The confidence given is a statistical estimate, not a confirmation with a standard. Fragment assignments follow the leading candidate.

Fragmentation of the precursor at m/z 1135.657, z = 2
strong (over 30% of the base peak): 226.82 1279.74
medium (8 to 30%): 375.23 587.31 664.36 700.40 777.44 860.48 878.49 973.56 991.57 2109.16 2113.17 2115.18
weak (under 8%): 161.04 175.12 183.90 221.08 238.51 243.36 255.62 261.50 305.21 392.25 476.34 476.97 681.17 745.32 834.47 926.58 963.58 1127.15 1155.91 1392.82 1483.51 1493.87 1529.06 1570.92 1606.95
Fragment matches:
175.12	y1
375.23	y3
587.31	y5
700.40	y6
926.58	y8
1279.74	y11
1392.82	y12
1493.87	y13
1606.95	y14
392.25	b1
664.36	b4
777.44	b5
878.49	b6
991.57	b7
1570.92	b12
860.48	b6-H2O
973.56	b7-H2O
963.58	a7
1127.15	precursor-NH3++
305.21	whole tag
ID: [TMTpro]-SGSQLTIPQQLILPDTVR
Est. probability: 0.99
Other candidates: n/a
Modifications: a TMTpro tag on the N-terminus
Share of listed intensity explained: 55%
Backbone bonds with an ion: 10 of 17
Measured neutral mass: 2269.299 Da
Stretches of unproven order: G2-Q4, P8-Q10, P14-D15, T16-V17

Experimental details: Proteins were digested with trypsin. MS instrument: Orbitrap Fusion Lumos.